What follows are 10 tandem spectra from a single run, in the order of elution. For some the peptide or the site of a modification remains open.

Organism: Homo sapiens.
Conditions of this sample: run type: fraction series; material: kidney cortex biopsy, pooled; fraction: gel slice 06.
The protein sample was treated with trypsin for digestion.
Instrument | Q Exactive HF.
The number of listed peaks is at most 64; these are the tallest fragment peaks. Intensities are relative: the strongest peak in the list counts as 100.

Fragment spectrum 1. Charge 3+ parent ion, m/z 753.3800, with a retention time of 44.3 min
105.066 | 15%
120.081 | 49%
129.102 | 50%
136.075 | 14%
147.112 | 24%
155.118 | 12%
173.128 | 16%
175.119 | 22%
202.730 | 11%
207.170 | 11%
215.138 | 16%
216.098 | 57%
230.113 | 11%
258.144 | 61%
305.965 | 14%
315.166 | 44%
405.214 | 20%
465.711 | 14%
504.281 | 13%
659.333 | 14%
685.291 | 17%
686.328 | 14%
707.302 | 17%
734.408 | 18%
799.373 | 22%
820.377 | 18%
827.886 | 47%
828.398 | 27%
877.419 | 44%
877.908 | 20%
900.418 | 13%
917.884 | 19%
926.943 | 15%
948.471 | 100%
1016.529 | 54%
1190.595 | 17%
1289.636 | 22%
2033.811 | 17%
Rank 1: SGLFVVGPESAGAHPGPAC[+57.0215]YRK with an M+1 precursor [probable]
Formula: C100H153N29O29S | Source protein: 5-oxoprolinase (OPLAH, O14841)
Annotation: 120.081 imm(F), 129.102 y1-H2O, 136.075 imm(Y), 147.112 y1, 216.098 SAG internal, 258.144 b3, 405.214 b4, 504.281 b5, 686.328 y13^2, 799.373 y15^2, 827.886 y16^2, 877.419 y17^2, 926.943 y18^2, 948.471 y8

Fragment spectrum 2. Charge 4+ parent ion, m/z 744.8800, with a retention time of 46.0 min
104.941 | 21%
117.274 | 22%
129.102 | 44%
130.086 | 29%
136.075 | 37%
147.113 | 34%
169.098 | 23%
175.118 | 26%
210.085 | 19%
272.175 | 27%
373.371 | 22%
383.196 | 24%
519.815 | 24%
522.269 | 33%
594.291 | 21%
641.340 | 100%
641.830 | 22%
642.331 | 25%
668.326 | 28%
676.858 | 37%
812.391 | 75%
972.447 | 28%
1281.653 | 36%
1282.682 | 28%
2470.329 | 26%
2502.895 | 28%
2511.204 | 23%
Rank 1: RPETPSSGPLDEEGAVAPVLANGHAPYSR with an M+2 precursor [probable]
Formula: C128H200N38O44 | Source protein: Rho family-interacting cell polarization regulator 1 (RIPOR1, Q6ZS17)
Annotation: 136.075 imm(Y), 169.098 AP internal, 175.118 y1, 522.269 y4, 641.340 y12^2, 668.326 b6, 676.858 y13^2, 812.391 b8, 972.447 y9, 1281.653 y12

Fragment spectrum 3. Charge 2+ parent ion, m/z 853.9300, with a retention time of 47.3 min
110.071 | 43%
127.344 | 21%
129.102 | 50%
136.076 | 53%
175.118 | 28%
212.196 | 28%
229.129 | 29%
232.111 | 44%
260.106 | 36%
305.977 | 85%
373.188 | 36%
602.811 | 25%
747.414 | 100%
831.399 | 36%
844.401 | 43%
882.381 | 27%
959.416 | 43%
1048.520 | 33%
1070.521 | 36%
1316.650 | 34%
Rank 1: C[+57.0215]VLERGEDMLITGGR with an M+1 precursor [confident]
Formula: C69H120N22O24S2 | Source protein: Aldehyde oxidase (AOX1, Q06278)
Annotation: 175.118 y1, 232.111 a2, 260.106 b2, 373.188 b3, 602.811 y11^2, 747.414 y7, 844.401 b7, 959.416 b8, 1048.520 y10, 1316.650 b11

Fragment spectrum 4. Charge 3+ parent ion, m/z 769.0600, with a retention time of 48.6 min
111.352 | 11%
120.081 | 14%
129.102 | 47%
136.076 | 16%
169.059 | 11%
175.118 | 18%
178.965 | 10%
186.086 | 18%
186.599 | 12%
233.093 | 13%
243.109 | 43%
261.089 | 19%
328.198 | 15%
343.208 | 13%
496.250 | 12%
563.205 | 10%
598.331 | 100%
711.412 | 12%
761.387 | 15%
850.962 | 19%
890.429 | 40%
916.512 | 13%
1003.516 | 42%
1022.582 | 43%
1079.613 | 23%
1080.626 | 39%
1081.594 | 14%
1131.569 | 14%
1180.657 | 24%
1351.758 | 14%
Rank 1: MEDEVKNLTLQLEQESNKR with an M+1 precursor [probable]
Formula: C95H162N28O36S | Source protein: Rho-associated protein kinase 1 (ROCK1, Q13464)
Annotation: 175.118 y1, 233.093 a2, 261.089 b2, 761.387 y6, 850.962 y14^2, 890.429 y7, 1003.516 y8, 1131.569 y9

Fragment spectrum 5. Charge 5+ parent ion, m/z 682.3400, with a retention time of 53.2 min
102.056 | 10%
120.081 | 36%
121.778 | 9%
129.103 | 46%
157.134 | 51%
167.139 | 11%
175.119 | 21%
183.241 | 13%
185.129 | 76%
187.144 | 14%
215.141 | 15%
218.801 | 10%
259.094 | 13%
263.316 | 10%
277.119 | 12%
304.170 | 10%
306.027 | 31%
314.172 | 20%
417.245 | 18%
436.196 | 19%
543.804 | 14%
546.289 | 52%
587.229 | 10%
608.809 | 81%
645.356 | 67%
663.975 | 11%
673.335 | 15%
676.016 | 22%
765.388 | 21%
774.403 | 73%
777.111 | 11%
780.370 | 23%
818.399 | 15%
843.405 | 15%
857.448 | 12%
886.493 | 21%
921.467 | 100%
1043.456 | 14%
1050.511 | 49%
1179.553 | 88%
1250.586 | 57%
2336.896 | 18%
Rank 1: FSHLAADTIIN[+0.9840]GGATSHLAPTDPADRLIDTC[+57.0215]R [likely]; else FSHLAADTIINGGATSHLAPTDPADRLIDTC[+57.0215]R with an M+1 precursor [unlikely]
Source protein: Huntingtin-interacting protein 1-related protein (HIP1R, O75146)
Annotation for the first candidate: 120.081 imm(F), 175.119 y1, 314.172 b6^2, 436.196 y3, 608.809 y10^2, 765.388 y13^2, 780.370 y22^3, 843.405 b8, 857.448 y15^2

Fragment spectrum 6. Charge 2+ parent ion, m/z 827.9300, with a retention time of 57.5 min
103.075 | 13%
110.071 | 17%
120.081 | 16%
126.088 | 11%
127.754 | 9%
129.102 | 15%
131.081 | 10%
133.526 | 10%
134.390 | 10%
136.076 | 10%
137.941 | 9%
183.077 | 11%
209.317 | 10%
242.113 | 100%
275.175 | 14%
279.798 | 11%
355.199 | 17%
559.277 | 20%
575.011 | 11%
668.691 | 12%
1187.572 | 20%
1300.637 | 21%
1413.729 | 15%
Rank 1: [+42.0106]-AQIINDAFNLASAHK [unlikely]
Annotation: 110.071 imm(H), 120.081 imm(F), 129.102 y1-H2O, 242.113 b2, 355.199 b3, 1187.572 y11, 1300.637 b12, 1413.729 y13

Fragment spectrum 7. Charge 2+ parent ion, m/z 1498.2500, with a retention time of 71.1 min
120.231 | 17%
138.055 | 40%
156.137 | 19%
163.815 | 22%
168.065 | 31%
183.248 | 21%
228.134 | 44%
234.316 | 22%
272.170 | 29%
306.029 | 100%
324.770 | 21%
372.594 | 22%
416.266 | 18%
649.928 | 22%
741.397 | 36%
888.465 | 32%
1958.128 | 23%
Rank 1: VQISLSQGSAVFDFSGTGPEVFGNLNAPR with an M+1 precursor [possible]
Annotation: 228.134 b2, 272.170 y2, 741.397 y7, 888.465 y8

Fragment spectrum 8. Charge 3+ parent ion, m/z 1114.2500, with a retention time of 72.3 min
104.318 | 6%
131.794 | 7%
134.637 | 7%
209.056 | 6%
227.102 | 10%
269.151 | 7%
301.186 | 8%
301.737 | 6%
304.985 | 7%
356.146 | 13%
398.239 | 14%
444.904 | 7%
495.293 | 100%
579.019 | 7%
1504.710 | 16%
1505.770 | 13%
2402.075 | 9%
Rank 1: SLQYSRQEGLDGGLPEEVLFGNLDLLPPPGK with an M+2 precursor [possible]
Annotation: 227.102 PE internal, 301.186 y3, 356.146 PEE internal, 398.239 y4, 495.293 y5, 1504.710 b14, 1505.770 y28^2

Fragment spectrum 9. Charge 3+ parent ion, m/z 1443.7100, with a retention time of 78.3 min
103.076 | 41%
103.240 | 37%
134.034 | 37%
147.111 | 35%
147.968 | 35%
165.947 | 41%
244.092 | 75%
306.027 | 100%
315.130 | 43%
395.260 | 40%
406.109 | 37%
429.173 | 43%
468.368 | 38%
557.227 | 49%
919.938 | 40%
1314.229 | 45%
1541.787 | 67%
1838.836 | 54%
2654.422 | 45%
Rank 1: NEANQPLC[+57.0215]LPALLIYTEASDYIPDDHQDYAEALINPIK with an M+1 precursor [possible]
Annotation: 147.111 y1, 244.092 b2, 315.130 b3, 395.260 LPAL internal, 429.173 b4, 557.227 b5, 919.938 y16^2

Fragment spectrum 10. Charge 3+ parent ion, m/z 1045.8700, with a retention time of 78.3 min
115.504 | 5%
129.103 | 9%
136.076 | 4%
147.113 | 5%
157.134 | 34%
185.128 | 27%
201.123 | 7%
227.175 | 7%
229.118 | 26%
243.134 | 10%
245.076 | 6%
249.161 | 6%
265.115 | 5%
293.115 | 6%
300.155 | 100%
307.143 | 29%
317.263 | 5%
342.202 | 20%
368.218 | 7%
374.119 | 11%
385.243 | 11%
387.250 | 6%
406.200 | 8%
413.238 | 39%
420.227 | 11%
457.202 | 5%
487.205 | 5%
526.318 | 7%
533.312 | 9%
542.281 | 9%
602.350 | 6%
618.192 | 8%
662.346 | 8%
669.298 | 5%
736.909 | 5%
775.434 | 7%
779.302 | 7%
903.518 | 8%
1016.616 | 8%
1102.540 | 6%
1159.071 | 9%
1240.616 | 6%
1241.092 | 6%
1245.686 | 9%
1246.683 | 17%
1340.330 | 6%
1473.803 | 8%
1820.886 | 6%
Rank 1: ALDLLEYIDEEEDIN[+0.9840]INDLKLEILC[+57.0215]K with an M+1 precursor [possible]; else ALDLLEYIDEEEDININ[+0.9840]DLKLEILC[+57.0215]K with an M+1 precursor [possible]
Source protein: Nuclear pore complex protein Nup133 (NUP133, Q8WUM0)
Annotation for the first candidate: 129.103 y1-H2O, 136.076 imm(Y), 147.113 y1, 157.134 a2, 185.128 b2, 201.123 LD-CO internal, 227.175 LL internal, 229.118 LD internal, 243.134 LE internal, 245.076 DE internal, 293.115 EY internal, 300.155 b3, 307.143 y2, 342.202 LDL internal, 374.119 DEE internal, 385.243 a4, 406.200 LEY internal, 413.238 b4, 420.227 y3, 487.205 IDEE internal, 526.318 b5, 533.312 y4, 662.346 y5, 775.434 y6, 903.518 y7, 1016.616 y8, 1102.540 y18^2, 1159.071 y19^2, 1240.616 y20^2, 1245.686 y10, 1246.683 y10 M+1, 1473.803 y12